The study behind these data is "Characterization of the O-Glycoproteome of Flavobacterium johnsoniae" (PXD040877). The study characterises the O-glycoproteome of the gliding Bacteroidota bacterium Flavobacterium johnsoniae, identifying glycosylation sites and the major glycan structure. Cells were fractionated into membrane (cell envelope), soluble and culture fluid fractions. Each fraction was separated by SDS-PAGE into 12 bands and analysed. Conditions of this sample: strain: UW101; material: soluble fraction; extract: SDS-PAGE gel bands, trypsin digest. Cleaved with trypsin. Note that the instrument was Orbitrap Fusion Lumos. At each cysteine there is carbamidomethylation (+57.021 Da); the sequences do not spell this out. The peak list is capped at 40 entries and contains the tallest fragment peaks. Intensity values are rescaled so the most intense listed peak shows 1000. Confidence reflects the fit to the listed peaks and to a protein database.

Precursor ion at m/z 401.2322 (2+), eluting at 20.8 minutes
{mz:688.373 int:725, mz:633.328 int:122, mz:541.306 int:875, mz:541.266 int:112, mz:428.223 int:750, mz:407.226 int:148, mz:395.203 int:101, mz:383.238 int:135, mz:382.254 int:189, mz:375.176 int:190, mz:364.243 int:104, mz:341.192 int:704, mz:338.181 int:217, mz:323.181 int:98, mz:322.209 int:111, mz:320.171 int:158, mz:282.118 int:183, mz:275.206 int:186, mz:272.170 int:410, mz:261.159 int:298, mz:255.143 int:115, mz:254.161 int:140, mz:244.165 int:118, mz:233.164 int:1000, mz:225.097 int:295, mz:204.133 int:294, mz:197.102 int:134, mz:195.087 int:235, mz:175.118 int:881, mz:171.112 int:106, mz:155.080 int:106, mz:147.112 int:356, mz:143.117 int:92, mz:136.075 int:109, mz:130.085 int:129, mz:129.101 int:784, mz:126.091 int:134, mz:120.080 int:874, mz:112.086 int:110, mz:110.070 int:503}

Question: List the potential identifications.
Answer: IFISHGK
Estimated confidence: high

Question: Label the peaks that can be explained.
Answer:
  233.164 a2
  541.306 y5
  120.080 imm(F)
  129.101 y1-H2O
  428.223 y4
  688.373 y6
  341.192 y3
  110.070 imm(H)
  147.112 y1
  261.159 b2
  225.097 int. SH
  204.133 y2
  195.087 int. HG
  338.181 int. ISH
  282.118 int. SHG
  320.171 int. ISH-H2O
  197.102 int. SH-CO
  130.085 y1-NH3
  395.203 int. ISHG
  323.181 y3-H2O

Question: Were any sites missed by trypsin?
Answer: It has none.

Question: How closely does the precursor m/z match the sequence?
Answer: Error -5.8 ppm vs. calculated m/z 401.2345.

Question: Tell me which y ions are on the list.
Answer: y1, y2, y3, y4, y5 and y6.